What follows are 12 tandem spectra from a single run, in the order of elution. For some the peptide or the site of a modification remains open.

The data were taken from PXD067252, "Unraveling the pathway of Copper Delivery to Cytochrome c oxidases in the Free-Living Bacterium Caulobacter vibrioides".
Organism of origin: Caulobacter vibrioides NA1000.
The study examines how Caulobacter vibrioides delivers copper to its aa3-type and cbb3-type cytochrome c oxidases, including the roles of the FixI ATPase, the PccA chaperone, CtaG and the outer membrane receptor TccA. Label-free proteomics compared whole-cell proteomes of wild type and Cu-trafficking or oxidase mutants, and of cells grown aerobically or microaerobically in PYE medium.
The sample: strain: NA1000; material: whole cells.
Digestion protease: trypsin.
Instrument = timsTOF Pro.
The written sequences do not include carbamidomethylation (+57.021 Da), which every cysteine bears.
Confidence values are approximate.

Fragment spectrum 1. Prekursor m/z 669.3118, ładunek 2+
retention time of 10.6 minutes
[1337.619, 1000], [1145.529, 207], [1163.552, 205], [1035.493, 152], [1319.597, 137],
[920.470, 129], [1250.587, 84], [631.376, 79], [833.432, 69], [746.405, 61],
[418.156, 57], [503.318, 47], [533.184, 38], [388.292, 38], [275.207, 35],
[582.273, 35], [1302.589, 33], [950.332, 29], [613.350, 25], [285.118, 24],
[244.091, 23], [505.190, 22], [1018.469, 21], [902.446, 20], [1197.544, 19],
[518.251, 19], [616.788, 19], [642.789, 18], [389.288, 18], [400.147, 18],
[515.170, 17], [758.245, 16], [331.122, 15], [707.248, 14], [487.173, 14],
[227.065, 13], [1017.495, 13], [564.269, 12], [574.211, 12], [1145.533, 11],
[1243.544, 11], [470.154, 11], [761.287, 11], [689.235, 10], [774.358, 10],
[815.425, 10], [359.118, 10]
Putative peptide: SSQDSSDQDLKK (confident, 99%)
Molecular formula: C52H88N16O25
Calculated monoisotopic mass: 1336.6107 Da
Mass error: -1.2 ppm
Peaks accounted for: [(244.091, "internal-QD"), (275.207, "y2"), (285.118, "b3-H2O"), (331.122, "internal-SQD"), (359.118, "internal-DQD"), (388.292, "y3"), (400.147, "b4-H2O"), (418.156, "b4"), (487.173, "b5-H2O"), (503.318, "y4"), (505.190, "b5"), (518.251, "y9²⁺"), (574.211, "b6-H2O"), (616.788, "y11-H2O²⁺"), (631.376, "y5"), (689.235, "b7-H2O"), (707.248, "b7"), (746.405, "y6"), (815.425, "y7-H2O"), (833.432, "y7"), (920.470, "y8"), (950.332, "b9"), (1018.469, "y9-NH3"), (1035.493, "y9"), (1145.533, "y10-H2O"), (1163.552, "y10"), (1250.587, "y11"), (1337.619, "prec")]

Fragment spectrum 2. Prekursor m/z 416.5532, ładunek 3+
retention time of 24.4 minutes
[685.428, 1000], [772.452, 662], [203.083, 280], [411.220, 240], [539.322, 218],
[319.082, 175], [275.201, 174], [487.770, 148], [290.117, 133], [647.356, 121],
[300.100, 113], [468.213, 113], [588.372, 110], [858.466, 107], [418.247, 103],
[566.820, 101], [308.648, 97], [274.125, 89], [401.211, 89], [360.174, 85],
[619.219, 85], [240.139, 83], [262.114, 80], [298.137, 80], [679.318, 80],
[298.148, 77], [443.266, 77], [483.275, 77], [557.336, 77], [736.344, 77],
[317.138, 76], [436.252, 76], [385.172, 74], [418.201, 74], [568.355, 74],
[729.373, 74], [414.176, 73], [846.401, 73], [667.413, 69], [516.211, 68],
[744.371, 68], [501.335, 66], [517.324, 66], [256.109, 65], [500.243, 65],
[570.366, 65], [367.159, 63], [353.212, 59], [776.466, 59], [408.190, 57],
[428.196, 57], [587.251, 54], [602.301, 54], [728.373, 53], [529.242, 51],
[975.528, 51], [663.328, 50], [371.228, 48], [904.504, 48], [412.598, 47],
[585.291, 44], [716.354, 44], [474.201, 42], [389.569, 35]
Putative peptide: AMAAMSPAELKK (probable, 90%)
Molecular formula: C53H94N14O16S2
Calculated monoisotopic mass: 1246.6414 Da
Mass error: -2.9 ppm
Peaks accounted for: [(203.083, "b2"), (256.109, "b3-H2O"), (274.125, "b3"), (290.117, "internal-AMS"), (298.137, "internal-PAE"), (371.228, "internal-ELK"), (385.172, "internal-SPAE"), (411.220, "internal-PAEL"), (487.770, "y9²⁺"), (539.322, "internal-PAELK"), (570.366, "y5-H2O"), (588.372, "y5"), (667.413, "y6-H2O"), (685.428, "y6"), (772.452, "y7")]

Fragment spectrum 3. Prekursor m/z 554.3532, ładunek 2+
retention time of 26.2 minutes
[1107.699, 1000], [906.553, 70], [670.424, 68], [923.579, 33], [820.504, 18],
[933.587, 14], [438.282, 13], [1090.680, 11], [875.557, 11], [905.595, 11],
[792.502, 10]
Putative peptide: LAPRPVSVLR (probable, 90%)
Molecular formula: C50H90N16O12
Calculated monoisotopic mass: 1106.6924 Da
Mass error: -0.5 ppm
Peaks accounted for: [(438.282, "b4"), (670.424, "y6"), (820.504, "b8"), (905.595, "a9"), (906.553, "y8-NH3"), (923.579, "y8"), (933.587, "b9"), (1107.699, "prec")]

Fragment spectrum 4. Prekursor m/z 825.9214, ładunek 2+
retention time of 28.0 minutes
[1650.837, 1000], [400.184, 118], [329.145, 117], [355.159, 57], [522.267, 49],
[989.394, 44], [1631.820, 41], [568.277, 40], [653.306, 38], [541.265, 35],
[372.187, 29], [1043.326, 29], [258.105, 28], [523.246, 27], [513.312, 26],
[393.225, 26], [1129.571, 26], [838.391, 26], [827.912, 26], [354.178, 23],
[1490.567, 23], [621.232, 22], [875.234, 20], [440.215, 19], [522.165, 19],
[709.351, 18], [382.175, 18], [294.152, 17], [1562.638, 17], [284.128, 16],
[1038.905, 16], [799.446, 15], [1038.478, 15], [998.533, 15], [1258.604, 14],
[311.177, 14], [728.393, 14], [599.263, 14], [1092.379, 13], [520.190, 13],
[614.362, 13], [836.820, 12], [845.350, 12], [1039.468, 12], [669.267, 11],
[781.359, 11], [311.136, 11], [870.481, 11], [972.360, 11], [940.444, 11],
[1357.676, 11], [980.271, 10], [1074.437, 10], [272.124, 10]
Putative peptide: HGVVEMGAAANTPQLR (probable, 90%)
Molecular formula: C69H115N23O22S
Calculated monoisotopic mass: 1649.8308 Da
Mass error: -1.5 ppm
Peaks accounted for: [(294.152, "b3"), (382.175, "b8-H2O²⁺"), (393.225, "b4"), (513.312, "y4"), (522.267, "b5"), (614.362, "y5"), (653.306, "b6"), (728.393, "y6"), (781.359, "b8"), (799.446, "y7"), (870.481, "y8"), (998.533, "y10"), (1129.571, "y11"), (1258.604, "y12"), (1357.676, "y13"), (1650.837, "prec")]

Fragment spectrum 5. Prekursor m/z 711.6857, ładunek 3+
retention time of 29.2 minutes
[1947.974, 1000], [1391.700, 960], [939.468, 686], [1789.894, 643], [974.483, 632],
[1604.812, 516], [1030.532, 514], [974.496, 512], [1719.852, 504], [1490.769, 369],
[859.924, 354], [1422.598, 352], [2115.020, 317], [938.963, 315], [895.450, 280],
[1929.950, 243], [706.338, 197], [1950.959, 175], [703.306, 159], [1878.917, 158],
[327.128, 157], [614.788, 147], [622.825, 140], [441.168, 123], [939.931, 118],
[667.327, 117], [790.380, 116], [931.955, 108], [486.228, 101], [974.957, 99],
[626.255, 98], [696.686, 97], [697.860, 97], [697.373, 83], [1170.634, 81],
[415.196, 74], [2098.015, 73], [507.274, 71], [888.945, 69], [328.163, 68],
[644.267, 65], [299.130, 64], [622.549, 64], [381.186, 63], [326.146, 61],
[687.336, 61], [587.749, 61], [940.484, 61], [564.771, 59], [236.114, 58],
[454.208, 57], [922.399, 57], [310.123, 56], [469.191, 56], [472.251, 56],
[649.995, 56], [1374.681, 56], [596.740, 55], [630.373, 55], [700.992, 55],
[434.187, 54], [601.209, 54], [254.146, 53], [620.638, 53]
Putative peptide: GQASANNVFVDGVRDSGGQVR (probable, 90%)
Molecular formula: C87H141N31O32
Calculated monoisotopic mass: 2132.0359 Da
Mass error: -0.3 ppm
Peaks accounted for: [(326.146, "b4-H2O"), (327.128, "b4-NH3"), (328.163, "internal-NNV"), (415.196, "b5"), (564.771, "y11-NH3²⁺"), (622.825, "y12²⁺"), (626.255, "b7-NH3"), (649.995, "y19³⁺"), (859.924, "y16²⁺"), (895.450, "y17²⁺"), (938.963, "y18²⁺"), (939.468, "y18²⁺ M+1"), (974.483, "y19²⁺"), (1030.532, "y10"), (1374.681, "y13-NH3"), (1391.700, "y13"), (1490.769, "y14"), (1604.812, "y15"), (1789.894, "y17"), (1929.950, "y19-H2O"), (1947.974, "y19")]

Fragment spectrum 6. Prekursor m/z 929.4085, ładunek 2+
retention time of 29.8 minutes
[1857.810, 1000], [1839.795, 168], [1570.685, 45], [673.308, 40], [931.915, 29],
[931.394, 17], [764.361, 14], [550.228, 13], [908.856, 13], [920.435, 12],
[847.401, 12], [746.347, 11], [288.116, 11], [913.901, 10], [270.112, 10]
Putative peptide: EGTPEHLTWQEEMDR (possible, 60%); else none of these (possible, 40%)
Peaks accounted for: [(270.112, "b3-H2O"), (288.116, "b3"), (550.228, "y4"), (746.347, "b7-H2O"), (764.361, "b7"), (847.401, "b8-H2O"), (1570.685, "y12"), (1857.810, "prec")]

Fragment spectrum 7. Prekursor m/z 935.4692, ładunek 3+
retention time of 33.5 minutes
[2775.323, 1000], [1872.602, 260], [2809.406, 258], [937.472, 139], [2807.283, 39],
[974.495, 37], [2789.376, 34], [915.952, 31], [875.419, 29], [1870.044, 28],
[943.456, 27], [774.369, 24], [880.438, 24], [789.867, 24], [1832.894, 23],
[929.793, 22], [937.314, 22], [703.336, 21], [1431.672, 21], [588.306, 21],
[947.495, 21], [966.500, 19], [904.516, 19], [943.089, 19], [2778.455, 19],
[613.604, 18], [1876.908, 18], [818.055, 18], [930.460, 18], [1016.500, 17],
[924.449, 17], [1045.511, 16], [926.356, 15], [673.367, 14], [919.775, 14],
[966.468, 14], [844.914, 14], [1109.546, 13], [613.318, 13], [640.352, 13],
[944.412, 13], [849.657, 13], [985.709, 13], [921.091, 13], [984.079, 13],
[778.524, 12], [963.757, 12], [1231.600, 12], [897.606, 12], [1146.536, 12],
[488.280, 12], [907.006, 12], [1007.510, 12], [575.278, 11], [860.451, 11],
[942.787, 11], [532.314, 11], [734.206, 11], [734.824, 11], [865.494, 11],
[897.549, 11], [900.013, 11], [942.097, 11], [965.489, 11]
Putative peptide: GFAVRPFKPQNMSNNAAVTADGGEIGR (probable, 90%)
Molecular formula: C120H190N38O38S
Calculated monoisotopic mass: 2803.3824 Da
Mass error: +1.2 ppm
Peaks accounted for: [(588.306, "y6"), (613.318, "b11-NH3²⁺"), (703.336, "y7"), (774.369, "y8"), (844.914, "b15²⁺"), (875.419, "y9"), (880.438, "b16²⁺"), (915.952, "b17²⁺"), (929.793, "prec-NH3³⁺"), (965.489, "b18²⁺"), (974.495, "y10"), (1007.510, "b19-NH3²⁺"), (1045.511, "y11"), (1431.672, "y15")]

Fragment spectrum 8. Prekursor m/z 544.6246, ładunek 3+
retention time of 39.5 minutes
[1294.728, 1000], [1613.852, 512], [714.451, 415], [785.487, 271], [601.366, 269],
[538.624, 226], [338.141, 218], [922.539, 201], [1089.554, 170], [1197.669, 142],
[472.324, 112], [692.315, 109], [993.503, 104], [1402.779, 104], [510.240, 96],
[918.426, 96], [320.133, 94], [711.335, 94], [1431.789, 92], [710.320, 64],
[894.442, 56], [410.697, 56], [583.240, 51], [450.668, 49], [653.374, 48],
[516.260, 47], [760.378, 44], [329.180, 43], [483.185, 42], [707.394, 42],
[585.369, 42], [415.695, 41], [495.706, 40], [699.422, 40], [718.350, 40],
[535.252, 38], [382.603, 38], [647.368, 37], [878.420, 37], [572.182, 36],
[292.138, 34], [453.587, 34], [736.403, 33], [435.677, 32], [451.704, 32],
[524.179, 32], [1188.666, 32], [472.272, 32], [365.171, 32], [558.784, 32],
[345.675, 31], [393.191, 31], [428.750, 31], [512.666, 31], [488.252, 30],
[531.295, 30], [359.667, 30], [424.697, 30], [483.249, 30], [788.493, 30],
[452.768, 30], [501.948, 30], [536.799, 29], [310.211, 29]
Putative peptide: EAHPGAFHALEALIR (confident, 99%)
Molecular formula: C74H114N22O20
Calculated monoisotopic mass: 1630.8580 Da
Mass error: -3.7 ppm
Peaks accounted for: [(292.138, "internal-HPG"), (320.133, "b3-H2O"), (338.141, "b3"), (452.768, "y8-H2O²⁺"), (472.324, "y4"), (516.260, "b10²⁺"), (538.624, "prec-H2O³⁺"), (601.366, "y5"), (692.315, "b7-H2O"), (707.394, "y13-H2O²⁺"), (710.320, "b7"), (714.451, "y6"), (785.487, "y7"), (918.426, "b9"), (922.539, "y8"), (1197.669, "y11"), (1294.728, "y12"), (1431.789, "y13")]

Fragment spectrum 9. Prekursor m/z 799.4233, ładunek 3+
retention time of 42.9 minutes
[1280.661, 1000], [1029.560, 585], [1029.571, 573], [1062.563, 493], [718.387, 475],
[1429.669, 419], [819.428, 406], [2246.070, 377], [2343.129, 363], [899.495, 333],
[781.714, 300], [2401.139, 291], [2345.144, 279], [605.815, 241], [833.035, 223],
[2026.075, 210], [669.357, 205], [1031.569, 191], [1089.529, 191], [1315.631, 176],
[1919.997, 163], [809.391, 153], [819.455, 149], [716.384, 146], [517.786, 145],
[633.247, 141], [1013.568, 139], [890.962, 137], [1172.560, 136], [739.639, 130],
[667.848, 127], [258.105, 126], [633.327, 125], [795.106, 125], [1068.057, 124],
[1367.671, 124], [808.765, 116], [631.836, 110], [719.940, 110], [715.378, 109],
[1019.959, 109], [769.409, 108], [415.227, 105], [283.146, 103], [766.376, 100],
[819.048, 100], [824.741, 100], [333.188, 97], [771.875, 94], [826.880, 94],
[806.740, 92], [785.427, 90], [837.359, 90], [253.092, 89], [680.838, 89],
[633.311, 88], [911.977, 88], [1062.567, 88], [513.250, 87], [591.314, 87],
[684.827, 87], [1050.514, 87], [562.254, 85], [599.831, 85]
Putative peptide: RSLSVGDIAYFASPITGGGITASR (probable, 90%)
Molecular formula: C105H170N30O34
Calculated monoisotopic mass: 2395.2496 Da
Mass error: -0.6 ppm
Peaks accounted for: [(333.188, "y3"), (631.836, "b12-H2O²⁺"), (667.848, "y14²⁺"), (715.378, "b7"), (718.387, "y8"), (819.428, "y9"), (899.495, "b9"), (1029.571, "y11"), (1062.563, "b10"), (1068.057, "b22²⁺"), (1280.661, "b12"), (1367.671, "b13")]

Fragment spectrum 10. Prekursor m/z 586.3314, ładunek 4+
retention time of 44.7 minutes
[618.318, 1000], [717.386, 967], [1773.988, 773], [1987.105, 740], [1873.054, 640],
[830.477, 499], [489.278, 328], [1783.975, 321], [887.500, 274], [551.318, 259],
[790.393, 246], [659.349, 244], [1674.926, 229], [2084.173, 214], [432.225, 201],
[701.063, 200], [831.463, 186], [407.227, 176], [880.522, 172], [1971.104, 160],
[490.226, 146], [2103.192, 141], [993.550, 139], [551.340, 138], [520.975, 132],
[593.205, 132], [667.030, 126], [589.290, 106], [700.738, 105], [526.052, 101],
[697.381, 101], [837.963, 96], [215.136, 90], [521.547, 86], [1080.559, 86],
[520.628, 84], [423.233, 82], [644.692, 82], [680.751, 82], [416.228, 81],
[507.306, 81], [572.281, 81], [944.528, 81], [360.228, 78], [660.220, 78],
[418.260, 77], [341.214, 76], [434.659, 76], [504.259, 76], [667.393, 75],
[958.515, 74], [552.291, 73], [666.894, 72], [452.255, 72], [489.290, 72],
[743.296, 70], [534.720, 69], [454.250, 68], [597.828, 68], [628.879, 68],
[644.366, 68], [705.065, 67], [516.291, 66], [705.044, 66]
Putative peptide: ELLNVVDRPILSYIVEEGRK (confident, 99%)
Molecular formula: C105H176N28O32
Calculated monoisotopic mass: 2341.3005 Da
Mass error: -1.7 ppm
Peaks accounted for: [(215.136, "a2"), (360.228, "y3"), (407.227, "y7-NH3²⁺"), (452.255, "b4-H2O"), (489.278, "y4"), (520.628, "y13³⁺"), (551.318, "b5-H2O"), (618.318, "y5"), (700.738, "y18³⁺"), (717.386, "y6"), (830.477, "y7"), (837.963, "y14²⁺"), (887.500, "y15²⁺"), (993.550, "y8"), (1080.559, "y9"), (1674.926, "y14"), (1773.988, "y15"), (1873.054, "y16"), (1987.105, "y17")]

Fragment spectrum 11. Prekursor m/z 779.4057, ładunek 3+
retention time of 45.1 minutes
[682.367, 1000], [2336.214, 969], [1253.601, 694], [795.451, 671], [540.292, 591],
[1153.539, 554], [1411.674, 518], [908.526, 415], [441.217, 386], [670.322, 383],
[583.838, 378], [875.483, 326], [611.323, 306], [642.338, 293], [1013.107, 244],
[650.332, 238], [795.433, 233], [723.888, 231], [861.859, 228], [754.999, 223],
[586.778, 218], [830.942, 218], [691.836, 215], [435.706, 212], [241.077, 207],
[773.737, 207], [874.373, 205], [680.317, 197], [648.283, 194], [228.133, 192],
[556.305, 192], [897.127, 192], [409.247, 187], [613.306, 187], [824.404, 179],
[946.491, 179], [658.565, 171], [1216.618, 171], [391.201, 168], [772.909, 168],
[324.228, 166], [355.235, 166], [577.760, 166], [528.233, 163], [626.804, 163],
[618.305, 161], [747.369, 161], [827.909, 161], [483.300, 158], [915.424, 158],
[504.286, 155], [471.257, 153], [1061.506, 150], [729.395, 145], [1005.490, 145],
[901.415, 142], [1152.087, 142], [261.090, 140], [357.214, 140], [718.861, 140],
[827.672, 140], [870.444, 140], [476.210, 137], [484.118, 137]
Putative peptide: TGMGDHVTSLATVSAILAAVHER (probable, 90%)
Molecular formula: C99H166N30O33S
Calculated monoisotopic mass: 2335.1954 Da
Mass error: -0.1 ppm
Peaks accounted for: [(355.235, "internal-LAAV"), (441.217, "y3"), (540.292, "y4"), (611.323, "y5"), (626.804, "b13-H2O²⁺"), (670.322, "b14-H2O²⁺"), (682.367, "y6"), (773.737, "prec-NH3³⁺"), (795.451, "y7"), (908.526, "y8"), (1153.539, "b12-H2O"), (2336.214, "prec")]

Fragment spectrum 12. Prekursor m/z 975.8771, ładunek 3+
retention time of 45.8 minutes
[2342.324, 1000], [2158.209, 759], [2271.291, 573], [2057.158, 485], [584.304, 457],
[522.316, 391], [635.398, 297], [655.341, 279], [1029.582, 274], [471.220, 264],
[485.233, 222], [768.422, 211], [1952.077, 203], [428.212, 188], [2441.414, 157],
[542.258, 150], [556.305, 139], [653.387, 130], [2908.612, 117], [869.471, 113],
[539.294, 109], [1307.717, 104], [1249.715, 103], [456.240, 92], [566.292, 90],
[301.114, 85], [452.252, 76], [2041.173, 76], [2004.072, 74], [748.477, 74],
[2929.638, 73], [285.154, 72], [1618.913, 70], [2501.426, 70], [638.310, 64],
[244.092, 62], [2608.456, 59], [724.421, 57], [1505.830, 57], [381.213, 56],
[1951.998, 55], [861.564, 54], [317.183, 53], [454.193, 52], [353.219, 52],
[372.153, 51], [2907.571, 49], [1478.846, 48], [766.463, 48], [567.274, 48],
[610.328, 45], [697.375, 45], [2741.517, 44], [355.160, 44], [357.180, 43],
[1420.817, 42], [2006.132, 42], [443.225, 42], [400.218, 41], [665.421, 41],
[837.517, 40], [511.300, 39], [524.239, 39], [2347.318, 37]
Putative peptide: IADQGVAITPDLLILADNACLILPLHR (confident, 99%)
Molecular formula: C131H221N35O38S
Calculated monoisotopic mass: 2924.6157 Da
Mass error: -2.1 ppm
Peaks accounted for: [(244.092, "internal-DQ"), (285.154, "internal-QGV"), (301.114, "internal-DQG"), (372.153, "internal-ADQG"), (400.218, "a4"), (428.212, "b4"), (485.233, "b5"), (511.300, "y8²⁺"), (522.316, "y4"), (556.305, "a6"), (566.292, "b6-H2O"), (567.274, "b6-NH3"), (584.304, "b6"), (635.398, "y5"), (638.310, "b7-NH3"), (655.341, "b7"), (665.421, "internal-PDLLIL"), (748.477, "y6"), (768.422, "b8"), (861.564, "y7"), (869.471, "b9"), (1249.715, "y23²⁺"), (1307.717, "b13"), (1420.817, "b14"), (1505.830, "y13"), (1618.913, "y14"), (2057.158, "y18"), (2158.209, "y19"), (2271.291, "y20"), (2342.324, "y21"), (2441.414, "y22"), (2608.456, "y24-H2O"), (2741.517, "y25")]